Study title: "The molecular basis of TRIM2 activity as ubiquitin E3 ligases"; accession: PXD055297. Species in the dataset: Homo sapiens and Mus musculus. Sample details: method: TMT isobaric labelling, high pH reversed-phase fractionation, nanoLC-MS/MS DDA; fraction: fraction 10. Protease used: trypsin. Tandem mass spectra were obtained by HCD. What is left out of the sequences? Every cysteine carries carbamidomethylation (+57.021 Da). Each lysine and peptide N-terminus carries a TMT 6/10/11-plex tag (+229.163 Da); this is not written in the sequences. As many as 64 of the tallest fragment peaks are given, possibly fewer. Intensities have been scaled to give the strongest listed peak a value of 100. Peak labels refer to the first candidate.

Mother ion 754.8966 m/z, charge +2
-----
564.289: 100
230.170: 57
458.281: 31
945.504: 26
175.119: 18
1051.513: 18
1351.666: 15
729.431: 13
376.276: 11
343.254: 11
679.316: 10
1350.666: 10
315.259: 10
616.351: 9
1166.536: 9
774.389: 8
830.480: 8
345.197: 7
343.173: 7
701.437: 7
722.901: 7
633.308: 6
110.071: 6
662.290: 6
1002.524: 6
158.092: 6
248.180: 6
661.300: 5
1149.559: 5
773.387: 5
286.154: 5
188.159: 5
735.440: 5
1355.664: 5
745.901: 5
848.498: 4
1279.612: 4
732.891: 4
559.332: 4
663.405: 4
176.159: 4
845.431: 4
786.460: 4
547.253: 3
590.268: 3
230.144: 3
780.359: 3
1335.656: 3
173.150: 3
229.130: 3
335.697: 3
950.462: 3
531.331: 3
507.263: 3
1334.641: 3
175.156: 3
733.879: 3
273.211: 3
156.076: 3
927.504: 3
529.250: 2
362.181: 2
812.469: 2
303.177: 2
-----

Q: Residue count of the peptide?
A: 13 amino acid residues.

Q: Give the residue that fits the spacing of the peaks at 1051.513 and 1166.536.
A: Observed 115.023, residue mass 115.027, matched to aspartate (D).

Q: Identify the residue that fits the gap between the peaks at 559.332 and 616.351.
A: The gap amounts to 57.019; the matching residue is glycine (G) at residue mass 57.021.

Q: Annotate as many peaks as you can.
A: 175.119 y1 +R | 303.177 y3 +GA | 507.263 y5 +FG | 564.289 y6 +G | 679.316 y7 +N[Deamidated] | 780.359 y8 +T | 950.462 y10 +GL | 1051.513 y11 +T | 1166.536 y12 +D | 343.254 b1 +L | 458.281 b2 +D | 559.332 b3 +T | 616.351 b4 +G | 729.431 b5 +L | 830.480 b6 +T | 945.504 b7 +N[Deamidated] | 1002.524 b8 +G | 158.092 y1-NH3 | 229.130 y2-NH3 | 286.154 y3-NH3 | 343.173 y4-NH3 | 547.253 y6-NH3 | 662.290 y7-NH3 | 812.469 b6-H2O | 927.504 b7-H2O | 315.259 a1 | 531.331 a3 | 701.437 a5 | 745.901 p-H2O++ | 230.170 cleaved tag

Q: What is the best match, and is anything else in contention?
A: LDTGLTN[Deamidated]GFGGAR (prob. 99%)

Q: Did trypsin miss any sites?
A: Missed cleavages: none.

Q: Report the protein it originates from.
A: Bromodomain-containing protein 1 (Brd1, G5E8P1, Mus musculus), residues 819 to 831.